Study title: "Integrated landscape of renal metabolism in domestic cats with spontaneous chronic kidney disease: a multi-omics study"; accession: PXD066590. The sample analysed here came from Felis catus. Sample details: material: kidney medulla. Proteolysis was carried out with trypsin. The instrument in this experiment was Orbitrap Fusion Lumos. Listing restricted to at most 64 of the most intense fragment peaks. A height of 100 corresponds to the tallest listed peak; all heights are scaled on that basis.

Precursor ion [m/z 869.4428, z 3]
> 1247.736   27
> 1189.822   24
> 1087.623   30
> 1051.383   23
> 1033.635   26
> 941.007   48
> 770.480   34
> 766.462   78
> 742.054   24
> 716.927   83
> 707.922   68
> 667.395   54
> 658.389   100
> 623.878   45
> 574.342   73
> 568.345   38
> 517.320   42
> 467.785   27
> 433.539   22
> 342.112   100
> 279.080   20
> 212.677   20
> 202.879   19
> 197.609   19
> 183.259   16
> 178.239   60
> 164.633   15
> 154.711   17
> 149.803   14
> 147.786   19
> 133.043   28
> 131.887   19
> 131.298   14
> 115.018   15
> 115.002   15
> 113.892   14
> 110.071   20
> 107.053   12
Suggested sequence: LAGK[TMT6plex]PTHVNVSVVM[Oxidation]SDVEGVC[Carbamidomethyl]Y
How sure: 0.90
Modified residues: a TMT 6/10/11-plex tag on K4, oxidation on M14 and carbamidomethylation on C21 | Molecular formula: C110[13C]4H185N28[15N]O36S2 | Precursor mass error: -0.7 ppm | Share of listed intensity explained: 60% | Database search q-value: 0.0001
Fragment annotation: [(342.11, "y2"), (467.79, "b7^2+"), (1033.64, "b8"), (517.32, "b8^2+"), (574.34, "b9^2+"), (623.88, "b10^2+"), (667.40, "b11^2+"), (716.93, "b12^2+"), (766.46, "b13^2+"), (941.01, "b16^2+"), (658.39, "b11-H2O^2+"), (707.92, "b12-H2O^2+"), (110.07, "imm. H"), (133.04, "imm. C(cam)")]